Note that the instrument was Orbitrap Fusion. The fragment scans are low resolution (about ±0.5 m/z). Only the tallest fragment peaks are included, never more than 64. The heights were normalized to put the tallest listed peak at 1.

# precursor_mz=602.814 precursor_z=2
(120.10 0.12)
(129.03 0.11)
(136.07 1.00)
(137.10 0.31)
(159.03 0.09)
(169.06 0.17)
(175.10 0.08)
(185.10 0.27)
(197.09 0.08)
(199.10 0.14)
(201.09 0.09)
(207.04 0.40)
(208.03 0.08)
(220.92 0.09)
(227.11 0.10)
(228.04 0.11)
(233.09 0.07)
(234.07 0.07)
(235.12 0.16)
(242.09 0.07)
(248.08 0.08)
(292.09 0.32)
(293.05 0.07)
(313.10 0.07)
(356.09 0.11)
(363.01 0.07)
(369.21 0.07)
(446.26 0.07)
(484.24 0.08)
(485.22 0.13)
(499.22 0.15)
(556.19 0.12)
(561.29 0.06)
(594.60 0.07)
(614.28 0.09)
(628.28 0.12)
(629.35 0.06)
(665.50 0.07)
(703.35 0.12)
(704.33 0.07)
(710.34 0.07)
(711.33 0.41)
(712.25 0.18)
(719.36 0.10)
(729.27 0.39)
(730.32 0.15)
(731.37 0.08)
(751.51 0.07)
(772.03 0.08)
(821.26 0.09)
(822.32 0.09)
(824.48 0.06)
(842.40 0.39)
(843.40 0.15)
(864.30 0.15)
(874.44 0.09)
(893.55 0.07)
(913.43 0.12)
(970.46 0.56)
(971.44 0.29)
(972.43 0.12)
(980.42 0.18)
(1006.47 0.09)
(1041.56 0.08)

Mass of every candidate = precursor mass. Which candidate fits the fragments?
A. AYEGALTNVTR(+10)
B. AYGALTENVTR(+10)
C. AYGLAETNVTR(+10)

Result: B, AYGALTENVTR(+10).

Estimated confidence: 99%
Matched peaks:
mz,ion
136.07,imm Y
185.10,y1
207.04,a2
235.12,b2
292.09,b3
363.01,b4
499.22,y4
628.28,y5
629.35,y5+i
729.27,y6
730.32,y6+i
824.48,y7-H2O
842.40,y7
843.40,y7+i
913.43,y8
970.46,y9
971.44,y9+i